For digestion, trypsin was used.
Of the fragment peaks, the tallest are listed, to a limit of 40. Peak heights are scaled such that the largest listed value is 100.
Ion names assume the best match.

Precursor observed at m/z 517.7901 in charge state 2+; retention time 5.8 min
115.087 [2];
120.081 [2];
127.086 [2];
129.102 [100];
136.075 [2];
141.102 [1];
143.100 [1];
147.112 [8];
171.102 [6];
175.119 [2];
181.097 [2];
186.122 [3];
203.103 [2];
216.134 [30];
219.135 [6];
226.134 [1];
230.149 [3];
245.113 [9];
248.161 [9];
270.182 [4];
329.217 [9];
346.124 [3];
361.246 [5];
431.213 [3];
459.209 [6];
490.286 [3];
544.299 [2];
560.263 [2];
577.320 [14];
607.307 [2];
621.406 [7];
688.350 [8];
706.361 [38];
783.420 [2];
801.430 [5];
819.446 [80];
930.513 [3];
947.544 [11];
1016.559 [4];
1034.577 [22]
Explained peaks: [(129.102, "y1-H2O"), (147.112, "y1"), (216.134, "b2"), (230.149, "y2-H2O"), (248.161, "y2"), (329.217, "b3"), (346.124, "internal-ESE"), (361.246, "y3"), (431.213, "internal-SELT"), (459.209, "internal-IESE"), (490.286, "y4"), (577.320, "y5"), (688.350, "y6-H2O"), (706.361, "y6"), (801.430, "y7-H2O"), (819.446, "y7"), (930.513, "y8-NH3"), (947.544, "y8"), (1034.577, "precursor")]
Peptide call: SKIESELTK
Estimated confidence: near certain
Lower-ranked matches: none close
Modified residues: none
Elemental formula: C44H79N11O17
Theoretical neutral mass: 1033.5655 Da
Precursor mass error: +0.1 ppm